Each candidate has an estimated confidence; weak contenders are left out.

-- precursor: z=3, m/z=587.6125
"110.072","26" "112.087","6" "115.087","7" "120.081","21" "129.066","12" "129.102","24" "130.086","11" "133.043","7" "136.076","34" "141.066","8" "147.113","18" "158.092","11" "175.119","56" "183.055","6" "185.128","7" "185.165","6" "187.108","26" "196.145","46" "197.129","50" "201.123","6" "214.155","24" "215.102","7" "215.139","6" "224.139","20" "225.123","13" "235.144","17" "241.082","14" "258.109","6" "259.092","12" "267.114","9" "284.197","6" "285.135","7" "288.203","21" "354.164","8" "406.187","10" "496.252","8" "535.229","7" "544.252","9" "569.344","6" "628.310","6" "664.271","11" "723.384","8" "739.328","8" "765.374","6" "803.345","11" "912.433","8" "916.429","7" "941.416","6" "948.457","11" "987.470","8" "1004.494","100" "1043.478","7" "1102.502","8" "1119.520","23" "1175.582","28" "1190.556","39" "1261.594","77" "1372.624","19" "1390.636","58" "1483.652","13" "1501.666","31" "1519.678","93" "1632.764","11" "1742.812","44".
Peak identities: 175.119 is y1 | 406.187 is y3 | 535.229 is y4 | 664.271 is y5 | 1004.494 is y8 | 1119.520 is y9 | 1190.556 is y10 | 1261.594 is y11 | 1390.636 is y12 | 1519.678 is y13 | 1632.764 is y14 | 158.092 is y1-NH3 | 803.345 is y6-NH3 | 916.429 is y7-NH3 | 987.470 is y8-NH3 | 1102.502 is y9-NH3 | 1372.624 is y12-H2O | 1501.666 is y13-H2O | 224.139 is b2-H2O | 225.123 is b2-NH3 | 354.164 is b3-NH3 | 739.328 is b7-H2O | 214.155 is a2 | 185.128 is internal AL | 241.082 is internal EE-H2O | 258.109 is internal AAD | 259.092 is internal EE | 112.087 is Imm-R-NH3 | 133.043 is Imm-C(cam)
Top hit: QLEEAADALREEC[Carbamidomethyl]AR
ID confidence: 99%
Elemental formula: C70H117N23O28S
Calculated monoisotopic mass: 1759.8159 Da
Bond coverage: 11 of 14
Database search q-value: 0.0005
Neutral mass: 1759.816 Da

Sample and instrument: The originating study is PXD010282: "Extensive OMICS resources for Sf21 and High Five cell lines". The study covers Spodoptera frugiperda and Trichoplusia ni. Sample details: strain: Sf21; material: cells; extract: tryptic peptides, high pH reversed-phase prefractionated; method: MaxQuant Andromeda peak list, HCD FTMS. The proteins were cleaved with trypsin. Fragments with a clear isotope pattern were recalculated as singly charged ions.